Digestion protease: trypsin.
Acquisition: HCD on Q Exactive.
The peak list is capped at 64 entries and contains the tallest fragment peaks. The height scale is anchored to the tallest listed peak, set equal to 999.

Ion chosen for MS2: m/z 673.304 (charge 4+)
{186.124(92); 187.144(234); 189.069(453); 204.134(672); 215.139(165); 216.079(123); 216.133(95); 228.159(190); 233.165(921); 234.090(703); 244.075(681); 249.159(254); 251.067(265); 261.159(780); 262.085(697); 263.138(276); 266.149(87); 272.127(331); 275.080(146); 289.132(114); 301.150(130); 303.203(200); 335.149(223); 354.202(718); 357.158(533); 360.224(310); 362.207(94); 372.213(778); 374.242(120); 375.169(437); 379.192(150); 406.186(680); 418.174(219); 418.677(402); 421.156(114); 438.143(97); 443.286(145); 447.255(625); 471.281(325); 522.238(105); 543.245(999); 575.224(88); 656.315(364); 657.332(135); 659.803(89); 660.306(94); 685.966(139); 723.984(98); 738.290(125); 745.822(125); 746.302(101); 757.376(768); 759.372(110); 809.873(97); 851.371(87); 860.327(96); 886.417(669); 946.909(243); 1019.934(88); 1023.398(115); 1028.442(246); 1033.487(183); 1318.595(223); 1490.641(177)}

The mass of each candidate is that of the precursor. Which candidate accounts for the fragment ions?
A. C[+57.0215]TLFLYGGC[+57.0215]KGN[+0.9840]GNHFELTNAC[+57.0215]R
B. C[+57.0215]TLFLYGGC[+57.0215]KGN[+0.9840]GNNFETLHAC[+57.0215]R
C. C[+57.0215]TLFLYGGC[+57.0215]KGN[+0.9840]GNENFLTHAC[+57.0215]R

B
Matched b and y ions per candidate: 13 for A, 19 for B and 17 for C.

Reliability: 95%
Fragment assignments: 186.124 -> KG internal, 187.144 -> TL-CO internal, 215.139 -> TL internal, 233.165 -> LF-CO internal, 234.090 -> a2, 244.075 -> b2-H2O, 261.159 -> LF internal, 262.085 -> b2, 272.127 -> y4²⁺, 275.080 -> GGC[+57.0215] internal, 289.132 -> C[+57.0215]K internal, 301.150 -> KGN[+0.9840] internal, 335.149 -> y2, 357.158 -> b3-H2O, 362.207 -> TLF internal, 374.242 -> LFL internal, 375.169 -> b3, 379.192 -> y6²⁺, 406.186 -> y3, 438.143 -> YGGC[+57.0215] internal, 522.238 -> b4, 543.245 -> y4, 659.803 -> y11²⁺, 660.306 -> y11²⁺ M+1, 685.966 -> y18³⁺, 745.822 -> y13²⁺, 757.376 -> y6, 809.873 -> y14²⁺, 886.417 -> y7, 946.909 -> y17²⁺, 1019.934 -> y18-NH3²⁺, 1028.442 -> y18²⁺, 1033.487 -> y8, 1318.595 -> y11, 1490.641 -> y13